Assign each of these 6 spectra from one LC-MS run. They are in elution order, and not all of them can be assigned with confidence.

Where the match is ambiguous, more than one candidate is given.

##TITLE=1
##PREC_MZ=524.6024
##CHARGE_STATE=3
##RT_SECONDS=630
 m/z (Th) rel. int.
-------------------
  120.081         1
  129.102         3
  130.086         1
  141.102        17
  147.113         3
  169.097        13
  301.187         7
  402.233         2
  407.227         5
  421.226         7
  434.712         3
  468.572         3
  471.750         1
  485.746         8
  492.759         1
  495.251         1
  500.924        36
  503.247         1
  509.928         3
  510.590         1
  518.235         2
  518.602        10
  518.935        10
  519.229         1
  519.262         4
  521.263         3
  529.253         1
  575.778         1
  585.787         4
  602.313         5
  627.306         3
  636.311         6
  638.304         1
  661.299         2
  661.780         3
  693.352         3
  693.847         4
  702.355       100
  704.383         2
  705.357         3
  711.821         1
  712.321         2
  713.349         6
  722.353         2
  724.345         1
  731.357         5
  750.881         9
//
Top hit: APPRPQGHEAETPGK (prob. 99%)
Ion assignments: 702.355 -> y13^2+; 500.924 -> y14^3+; 141.102 -> a2; 169.097 -> b2; 518.935 -> p-18^3+ 13C; 518.602 -> p-18^3+; 750.881 -> y14^2+; 485.746 -> b9^2+; 301.187 -> y3; 421.226 -> b8^2+; 636.311 -> b12^2+; 713.349 -> b14^2+; 731.357 -> y7; 602.313 -> y6; 585.787 -> b11^2+; 693.847 -> y13-17^2+; 129.102 -> y1-18; 468.572 -> y13^3+; 627.306 -> b12-18^2+; 434.712 -> y8^2+; 693.352 -> y13-18^2+; 521.263 -> b10^2+; 147.113 -> y1; 402.233 -> y4; 704.383 -> b7; 575.778 -> y11^2+; 130.086 -> y1-17

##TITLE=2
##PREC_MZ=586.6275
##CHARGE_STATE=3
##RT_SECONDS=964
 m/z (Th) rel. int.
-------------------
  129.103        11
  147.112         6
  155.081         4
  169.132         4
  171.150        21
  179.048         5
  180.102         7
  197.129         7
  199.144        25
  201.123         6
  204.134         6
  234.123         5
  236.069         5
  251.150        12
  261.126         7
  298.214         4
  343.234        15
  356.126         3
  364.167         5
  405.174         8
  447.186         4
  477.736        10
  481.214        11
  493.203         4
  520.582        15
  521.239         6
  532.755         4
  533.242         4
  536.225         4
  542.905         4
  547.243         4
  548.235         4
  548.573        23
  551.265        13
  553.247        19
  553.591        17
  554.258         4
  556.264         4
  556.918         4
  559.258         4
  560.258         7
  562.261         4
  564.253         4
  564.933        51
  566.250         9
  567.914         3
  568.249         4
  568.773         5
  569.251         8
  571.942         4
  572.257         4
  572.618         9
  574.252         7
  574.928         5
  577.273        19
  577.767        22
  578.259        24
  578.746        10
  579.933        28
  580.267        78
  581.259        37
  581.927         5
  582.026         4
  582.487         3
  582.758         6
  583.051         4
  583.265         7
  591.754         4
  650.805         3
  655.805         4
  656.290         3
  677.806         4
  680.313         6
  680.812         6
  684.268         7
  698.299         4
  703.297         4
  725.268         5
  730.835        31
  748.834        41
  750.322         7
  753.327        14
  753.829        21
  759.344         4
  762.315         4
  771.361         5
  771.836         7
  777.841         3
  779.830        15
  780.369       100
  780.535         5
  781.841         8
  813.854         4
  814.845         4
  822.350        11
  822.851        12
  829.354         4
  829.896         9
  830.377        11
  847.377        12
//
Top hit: VVVTMQHC(cam)TKDNTPK (prob. 90%)
Ion assignments: 780.369 -> y13^2+; 730.835 -> y12^2+; 199.144 -> b2; 171.150 -> a2; 520.582 -> y13^3+; 129.103 -> y1-18; 829.896 -> y14^2+; 147.112 -> y1; 680.812 -> y11^2+ 13C; 680.313 -> y11^2+; 771.361 -> y13-18^2+; 298.214 -> b3; 556.264 -> y5-18

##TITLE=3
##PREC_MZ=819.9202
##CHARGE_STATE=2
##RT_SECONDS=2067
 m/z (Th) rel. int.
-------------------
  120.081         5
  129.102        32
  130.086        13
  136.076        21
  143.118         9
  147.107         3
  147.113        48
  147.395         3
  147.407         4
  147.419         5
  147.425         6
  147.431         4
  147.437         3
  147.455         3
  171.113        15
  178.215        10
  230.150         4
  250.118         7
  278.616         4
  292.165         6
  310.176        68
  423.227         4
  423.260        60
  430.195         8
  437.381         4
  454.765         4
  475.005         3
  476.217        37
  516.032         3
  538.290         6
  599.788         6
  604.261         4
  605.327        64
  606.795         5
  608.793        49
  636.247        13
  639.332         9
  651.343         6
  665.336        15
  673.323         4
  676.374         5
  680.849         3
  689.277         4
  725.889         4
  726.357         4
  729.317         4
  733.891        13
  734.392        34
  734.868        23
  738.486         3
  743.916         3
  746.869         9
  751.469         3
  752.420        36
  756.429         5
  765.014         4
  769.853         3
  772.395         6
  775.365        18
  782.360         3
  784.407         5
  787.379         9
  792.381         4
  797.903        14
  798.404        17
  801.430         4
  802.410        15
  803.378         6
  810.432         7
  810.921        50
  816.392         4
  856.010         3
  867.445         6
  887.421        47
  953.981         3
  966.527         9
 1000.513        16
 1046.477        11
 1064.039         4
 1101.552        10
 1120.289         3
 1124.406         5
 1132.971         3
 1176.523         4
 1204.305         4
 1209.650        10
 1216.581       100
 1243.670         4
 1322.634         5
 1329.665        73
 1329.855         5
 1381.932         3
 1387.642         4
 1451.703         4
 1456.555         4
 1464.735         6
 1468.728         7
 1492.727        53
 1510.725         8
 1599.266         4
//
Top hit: AVGSDSRVDITDLYK (prob. 99%)
Ion assignments: 1216.581 -> b12; 1329.665 -> b13; 310.176 -> y2; 605.327 -> y10^2+; 423.260 -> y3; 1492.727 -> b14; 810.921 -> p-18^2+; 608.793 -> b12^2+; 147.113 -> y1; 887.421 -> b9; 752.420 -> y6; 129.102 -> y1-18; 734.868 -> y13^2+; 136.076 -> immonium Y; 1000.513 -> b10; 171.113 -> b2; 665.336 -> b13^2+; 130.086 -> y1-17; 1101.552 -> b11; 1209.650 -> y10; 143.118 -> a2; 639.332 -> y5; 746.869 -> b14^2+; 430.195 -> b5; 1468.728 -> y13; 867.445 -> y7; 599.788 -> b12-18^2+; 1464.735 -> a14; 772.395 -> b8; 292.165 -> y2-18; 538.290 -> y4; 784.407 -> y14^2+; 1451.703 -> y13-17; 726.357 -> y13-17^2+; 673.323 -> b7

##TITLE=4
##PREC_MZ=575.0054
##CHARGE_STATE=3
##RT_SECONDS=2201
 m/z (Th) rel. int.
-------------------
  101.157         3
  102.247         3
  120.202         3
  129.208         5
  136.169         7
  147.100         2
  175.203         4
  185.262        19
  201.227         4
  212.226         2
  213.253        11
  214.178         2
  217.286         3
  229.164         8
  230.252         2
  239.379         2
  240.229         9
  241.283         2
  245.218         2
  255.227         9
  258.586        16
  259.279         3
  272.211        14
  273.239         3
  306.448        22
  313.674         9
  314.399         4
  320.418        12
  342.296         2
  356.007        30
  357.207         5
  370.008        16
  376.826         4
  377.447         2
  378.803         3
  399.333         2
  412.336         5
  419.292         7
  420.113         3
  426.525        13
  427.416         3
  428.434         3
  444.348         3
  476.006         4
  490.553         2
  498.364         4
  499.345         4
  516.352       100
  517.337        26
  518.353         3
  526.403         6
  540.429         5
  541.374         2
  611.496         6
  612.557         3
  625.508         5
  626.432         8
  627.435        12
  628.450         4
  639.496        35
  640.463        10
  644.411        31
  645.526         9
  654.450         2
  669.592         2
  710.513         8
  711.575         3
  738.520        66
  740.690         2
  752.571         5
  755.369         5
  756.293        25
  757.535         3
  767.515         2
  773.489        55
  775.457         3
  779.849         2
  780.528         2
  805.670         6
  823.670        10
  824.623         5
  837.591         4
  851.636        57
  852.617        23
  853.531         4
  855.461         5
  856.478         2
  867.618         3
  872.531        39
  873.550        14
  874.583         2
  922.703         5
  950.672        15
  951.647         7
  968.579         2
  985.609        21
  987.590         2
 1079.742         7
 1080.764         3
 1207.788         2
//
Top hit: LVGRNVVIVEQPFPR (prob. 60%); else anything else (prob. 40%)
Ion assignments: 755.369 -> y6-18

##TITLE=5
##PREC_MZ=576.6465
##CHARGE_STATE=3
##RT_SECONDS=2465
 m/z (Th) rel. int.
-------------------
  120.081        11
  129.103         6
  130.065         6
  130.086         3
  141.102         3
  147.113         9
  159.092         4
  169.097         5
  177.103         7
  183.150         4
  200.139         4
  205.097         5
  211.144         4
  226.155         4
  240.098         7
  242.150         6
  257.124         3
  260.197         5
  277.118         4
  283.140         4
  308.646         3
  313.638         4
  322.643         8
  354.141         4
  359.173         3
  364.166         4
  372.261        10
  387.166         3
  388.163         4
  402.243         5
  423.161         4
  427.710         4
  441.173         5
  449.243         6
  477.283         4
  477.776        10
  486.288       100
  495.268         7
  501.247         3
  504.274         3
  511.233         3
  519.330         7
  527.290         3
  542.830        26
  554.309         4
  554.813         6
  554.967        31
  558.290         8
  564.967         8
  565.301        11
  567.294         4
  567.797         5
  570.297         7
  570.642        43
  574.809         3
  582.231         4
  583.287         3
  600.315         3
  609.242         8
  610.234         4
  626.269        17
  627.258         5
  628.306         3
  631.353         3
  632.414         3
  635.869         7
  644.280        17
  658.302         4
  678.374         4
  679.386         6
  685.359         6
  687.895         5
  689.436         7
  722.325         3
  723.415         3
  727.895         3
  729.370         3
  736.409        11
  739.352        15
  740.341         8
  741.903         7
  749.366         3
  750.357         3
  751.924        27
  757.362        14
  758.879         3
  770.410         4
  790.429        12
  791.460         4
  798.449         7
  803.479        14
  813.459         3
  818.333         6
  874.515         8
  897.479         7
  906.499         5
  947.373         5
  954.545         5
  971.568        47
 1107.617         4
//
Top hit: QQNSWLPANGLFPKK (prob. 99%)
Ion assignments: 486.288 -> y9^2+; 971.568 -> y9; 570.642 -> p-18^3+; 542.830 -> y10^2+; 644.280 -> b5; 626.269 -> b5-18; 739.352 -> b6-18; 757.362 -> b6; 803.479 -> y7; 120.081 -> immonium F; 736.409 -> y13^2+; 372.261 -> y3; 477.776 -> y9-17^2+; 147.113 -> y1; 740.341 -> b6-17; 874.515 -> y8; 689.436 -> y6; 519.330 -> y4; 240.098 -> b2-17; 635.869 -> y11^2+; 679.386 -> y12^2+; 129.103 -> y1-18; 441.173 -> b4-17; 627.258 -> b5-17; 169.097 -> PA internal; 954.545 -> y9-17; 402.243 -> y7^2+; 211.144 -> LP internal; 283.140 -> PAN internal; 388.163 -> NSW internal; 159.092 -> immonium W; 354.141 -> b3-17; 183.150 -> LP-28 internal; 226.155 -> PK internal; 727.895 -> y13-17^2+; 257.124 -> b2; 600.315 -> PANGLF internal; 501.247 -> NSWL internal; 141.102 -> PA-28 internal; 729.370 -> a6; 632.414 -> y5; 130.086 -> y1-17

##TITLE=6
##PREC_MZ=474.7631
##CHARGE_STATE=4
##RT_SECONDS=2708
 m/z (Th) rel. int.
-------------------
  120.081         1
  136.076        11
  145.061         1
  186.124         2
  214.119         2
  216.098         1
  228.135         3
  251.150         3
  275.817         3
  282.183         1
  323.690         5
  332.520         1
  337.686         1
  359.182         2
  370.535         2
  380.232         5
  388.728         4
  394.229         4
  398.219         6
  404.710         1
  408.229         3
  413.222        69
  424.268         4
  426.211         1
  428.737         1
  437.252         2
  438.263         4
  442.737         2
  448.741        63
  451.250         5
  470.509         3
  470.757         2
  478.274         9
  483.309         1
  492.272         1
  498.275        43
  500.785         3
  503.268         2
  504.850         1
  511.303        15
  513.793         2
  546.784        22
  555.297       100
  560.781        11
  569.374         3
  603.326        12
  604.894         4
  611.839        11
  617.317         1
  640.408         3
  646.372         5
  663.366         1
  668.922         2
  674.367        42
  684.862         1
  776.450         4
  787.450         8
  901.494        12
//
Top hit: IHFLYLNVAPSRYFR (prob. 99%)
Ion assignments: 555.297 -> y9^2+; 413.222 -> y6^2+; 448.741 -> y7^2+; 498.275 -> y8^2+; 674.367 -> b5; 546.784 -> y9-17^2+; 511.303 -> b4; 901.494 -> b7; 603.326 -> y10-17^2+; 611.839 -> y10^2+; 136.076 -> immonium Y; 787.450 -> b6; 398.219 -> b3; 646.372 -> a5; 451.250 -> b7^2+; 394.229 -> b6^2+; 500.785 -> b8^2+; 251.150 -> b2; 275.817 -> y6^3+; 470.509 -> p-17^4+; 228.135 -> LN internal; 408.229 -> y10^3+; 470.757 -> p-17^4+ 13C; 186.124 -> NV-28 internal; 370.535 -> y9^3+; 442.737 -> b7-17^2+; 214.119 -> NV internal; 404.710 -> y6-17^2+; 337.686 -> b5^2+; 492.272 -> b8-17^2+; 684.862 -> y11-17^2+; 120.081 -> immonium F; 483.309 -> a4; 332.520 -> y8^3+

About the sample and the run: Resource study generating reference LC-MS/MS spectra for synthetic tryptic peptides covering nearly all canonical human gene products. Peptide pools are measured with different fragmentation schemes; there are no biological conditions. Conditions of this sample: run type: standard. Fragmentation type: HCD. No biological sample was used; the peptides were synthesised.